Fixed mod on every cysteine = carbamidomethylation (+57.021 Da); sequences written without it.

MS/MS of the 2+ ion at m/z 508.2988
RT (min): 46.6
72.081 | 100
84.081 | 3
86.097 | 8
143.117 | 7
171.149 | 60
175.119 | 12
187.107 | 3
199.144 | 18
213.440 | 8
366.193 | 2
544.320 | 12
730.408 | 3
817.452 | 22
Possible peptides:
#1 VVSSVANALR, 90%
Measured neutral mass: 1014.583 Da
Residues whose order the peaks leave open: S3-V5, A6-L9
Peak annotations: y1 = 175.119 | y5 = 544.320 | y8 = 817.452 | b2 = 199.144 | a2 = 171.149 | internal VS = 187.107 | Imm-V = 72.081 | Imm-L/I = 86.097

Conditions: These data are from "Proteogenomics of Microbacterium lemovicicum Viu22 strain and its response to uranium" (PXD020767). Taxon: Microbacterium sp. LEw-1055. Digestion: trypsin. The mass spectrometer was Q Exactive HF.